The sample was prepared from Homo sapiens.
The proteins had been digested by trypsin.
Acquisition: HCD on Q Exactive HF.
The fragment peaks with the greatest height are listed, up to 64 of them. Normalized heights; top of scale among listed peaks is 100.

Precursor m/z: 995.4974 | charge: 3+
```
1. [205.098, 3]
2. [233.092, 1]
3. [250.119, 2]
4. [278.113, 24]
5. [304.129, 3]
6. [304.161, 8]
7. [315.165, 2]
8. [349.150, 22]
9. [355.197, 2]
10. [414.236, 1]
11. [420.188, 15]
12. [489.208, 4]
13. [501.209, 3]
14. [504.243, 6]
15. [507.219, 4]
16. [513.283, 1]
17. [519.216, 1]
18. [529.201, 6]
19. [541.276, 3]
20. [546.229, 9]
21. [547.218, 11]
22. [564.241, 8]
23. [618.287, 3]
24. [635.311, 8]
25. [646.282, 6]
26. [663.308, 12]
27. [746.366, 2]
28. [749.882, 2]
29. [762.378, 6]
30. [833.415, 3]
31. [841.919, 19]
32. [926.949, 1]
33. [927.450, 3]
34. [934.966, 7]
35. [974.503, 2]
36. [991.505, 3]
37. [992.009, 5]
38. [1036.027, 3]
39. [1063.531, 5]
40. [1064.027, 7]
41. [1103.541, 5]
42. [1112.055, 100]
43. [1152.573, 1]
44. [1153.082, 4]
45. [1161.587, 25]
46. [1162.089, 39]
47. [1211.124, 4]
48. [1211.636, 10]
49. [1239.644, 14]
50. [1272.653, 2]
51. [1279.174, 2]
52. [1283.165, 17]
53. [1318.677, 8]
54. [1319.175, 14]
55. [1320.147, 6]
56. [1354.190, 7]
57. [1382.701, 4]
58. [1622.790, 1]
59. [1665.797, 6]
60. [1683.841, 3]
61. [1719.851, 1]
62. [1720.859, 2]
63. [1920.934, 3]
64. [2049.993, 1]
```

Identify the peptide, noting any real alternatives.
(+57.02)-YGAASGVVPGSLWPSPEQLRELEAEER - fairly confident, 90%

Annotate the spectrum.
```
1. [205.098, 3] [?]
2. [233.092, 1] [?]
3. [250.119, 2] [a2]
4. [278.113, 24] [b2]
5. [304.129, 3] [?]
6. [304.161, 8] [y2]
7. [315.165, 2] [internal-ASGV]
8. [349.150, 22] [b3]
9. [355.197, 2] [internal-PGSL]
10. [414.236, 1] [?]
11. [420.188, 15] [b4]
12. [489.208, 4] [b5-18]
13. [501.209, 3] [?]
14. [504.243, 6] [y4]
15. [507.219, 4] [b5]
16. [513.283, 1] [?]
17. [519.216, 1] [?]
18. [529.201, 6] [?]
19. [541.276, 3] [internal-PGSLW]
20. [546.229, 9] [b6-18]
21. [547.218, 11] [?]
22. [564.241, 8] [b6]
23. [618.287, 3] [?]
24. [635.311, 8] [a7]
25. [646.282, 6] [?]
26. [663.308, 12] [b7]
27. [746.366, 2] [y6]
28. [749.882, 2] [y12^2]
29. [762.378, 6] [b8]
30. [833.415, 3] [y14-17^2]
31. [841.919, 19] [y14^2]
32. [926.949, 1] [?]
33. [927.450, 3] [?]
34. [934.966, 7] [y15^2]
35. [974.503, 2] [?]
36. [991.505, 3] [y16^2]
37. [992.009, 5] [y16^2 isotope]
38. [1036.027, 3] [?]
39. [1063.531, 5] [y18^2]
40. [1064.027, 7] [y18^2 isotope]
41. [1103.541, 5] [y19-17^2]
42. [1112.055, 100] [y19^2]
43. [1152.573, 1] [y20-18^2]
44. [1153.082, 4] [y20-17^2]
45. [1161.587, 25] [y20^2]
46. [1162.089, 39] [y20^2 isotope]
47. [1211.124, 4] [y21^2]
48. [1211.636, 10] [y21^2 isotope]
49. [1239.644, 14] [y22^2]
50. [1272.653, 2] [y10]
51. [1279.174, 2] [?]
52. [1283.165, 17] [y23^2]
53. [1318.677, 8] [y24^2]
54. [1319.175, 14] [y24^2 isotope]
55. [1320.147, 6] [?]
56. [1354.190, 7] [y25^2]
57. [1382.701, 4] [y26^2]
58. [1622.790, 1] [?]
59. [1665.797, 6] [y14-17]
60. [1683.841, 3] [?]
61. [1719.851, 1] [?]
62. [1720.859, 2] [?]
63. [1920.934, 3] [?]
64. [2049.993, 1] [?]
```

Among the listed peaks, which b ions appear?
b2, b3, b4, b5, b6, b7 and b8.

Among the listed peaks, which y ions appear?
y2, y4, y6, y10, y12, y14, y15, y16, y18, y19, y20, y21, y22, y23, y24, y25 and y26.

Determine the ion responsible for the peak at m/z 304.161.
The ion at m/z 304.161 is y2, corresponding to the last 2 residues (ER), charge 1+.